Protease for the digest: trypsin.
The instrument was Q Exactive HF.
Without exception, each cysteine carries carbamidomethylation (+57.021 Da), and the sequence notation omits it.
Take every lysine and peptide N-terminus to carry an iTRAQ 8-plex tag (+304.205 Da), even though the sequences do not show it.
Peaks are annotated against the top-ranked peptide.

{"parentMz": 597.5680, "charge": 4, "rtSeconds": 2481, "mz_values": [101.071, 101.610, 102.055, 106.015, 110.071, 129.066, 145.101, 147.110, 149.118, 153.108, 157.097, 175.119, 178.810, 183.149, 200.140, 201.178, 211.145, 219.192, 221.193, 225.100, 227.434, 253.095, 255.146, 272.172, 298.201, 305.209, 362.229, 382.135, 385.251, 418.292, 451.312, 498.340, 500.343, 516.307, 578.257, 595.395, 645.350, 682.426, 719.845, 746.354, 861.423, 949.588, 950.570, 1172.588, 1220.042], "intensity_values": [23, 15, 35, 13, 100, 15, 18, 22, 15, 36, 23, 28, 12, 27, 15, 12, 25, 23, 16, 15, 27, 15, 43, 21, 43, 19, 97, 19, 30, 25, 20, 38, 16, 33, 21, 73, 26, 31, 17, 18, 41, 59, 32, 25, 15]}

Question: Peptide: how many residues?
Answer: 20 amino acid residues.

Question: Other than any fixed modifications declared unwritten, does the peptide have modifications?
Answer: No.

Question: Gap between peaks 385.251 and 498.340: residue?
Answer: The residue matching the gap of 113.089 is leucine or isoleucine (L/I), residue mass 113.084.

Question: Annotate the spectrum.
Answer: 175.119 y1, 272.172 y2, 385.251 y3, 498.340 y4, 595.395 y5, 298.201 y5^2, 682.426 y6, 949.588 y9, 362.229 b1, 516.307 b3, 645.350 b4, 861.423 b6, 1172.588 b9, 719.845 b11^2, 255.146 y2-NH3, 183.149 int. PL-CO, 211.145 int. PL, 225.100 int. DH-CO, 253.095 int. DH, 382.135 int. DHE, 578.257 int. PVDHE, 102.055 imm. E, 110.071 imm. H

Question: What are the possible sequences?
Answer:
  GPGETDPVDHEPAVSPLLPR: 0.99

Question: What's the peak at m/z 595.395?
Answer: The signal at m/z 595.395 is annotated y5: the last 5 residues (PLLPR), charge 1+.

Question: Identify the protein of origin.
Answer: Tyrosine-protein kinase (ABL1, A0A8C2SK21), residues 574 to 593.

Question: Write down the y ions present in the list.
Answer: y1, y2, y3, y4, y5, y6 and y9.